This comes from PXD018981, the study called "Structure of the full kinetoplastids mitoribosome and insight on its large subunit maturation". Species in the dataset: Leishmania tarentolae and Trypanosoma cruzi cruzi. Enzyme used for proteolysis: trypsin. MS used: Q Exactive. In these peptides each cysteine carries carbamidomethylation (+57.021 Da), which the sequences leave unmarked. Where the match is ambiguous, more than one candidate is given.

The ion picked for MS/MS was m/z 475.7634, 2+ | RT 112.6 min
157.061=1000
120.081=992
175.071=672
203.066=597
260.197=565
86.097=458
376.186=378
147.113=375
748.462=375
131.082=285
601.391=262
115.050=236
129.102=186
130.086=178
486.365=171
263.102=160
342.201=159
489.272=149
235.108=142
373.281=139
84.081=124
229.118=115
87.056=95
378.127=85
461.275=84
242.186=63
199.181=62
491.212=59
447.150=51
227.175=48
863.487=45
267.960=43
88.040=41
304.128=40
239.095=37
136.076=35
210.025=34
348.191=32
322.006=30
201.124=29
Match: SDFDLILK
ID confidence: secure
Competing matches: none
Modifications: none; Formula: C44H71N9O14; Calculated mass: 949.5120 Da; Intensity explained: 77%; Bond coverage: 7 of 7; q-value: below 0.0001; Organism: Leishmania tarentolae; Residues whose order the peaks leave open: none
Ions assigned: 120.081 [imm. F], 175.071 [a2], 203.066 [b2], 260.197 [y2], 86.097 [imm. L/I], 376.186 [int. FDL], 147.113 [y1], 748.462 [y6], 601.391 [y5], 129.102 [y1-H2O], 130.086 [y1-NH3], 486.365 [y4], 263.102 [int. DF], 342.201 [int. DLI], 489.272 [int. FDLI], 235.108 [int. DF-CO], 373.281 [y3], 84.081 [imm. K-NH3], 229.118 [int. DL], 378.127 [int. DFD], 242.186 [y2-H2O], 199.181 [int. LI-CO], 491.212 [int. DFDL], 447.150 [b4-H2O], 227.175 [int. LI], 863.487 [y7], 88.040 [imm. D], 201.124 [int. DL-CO]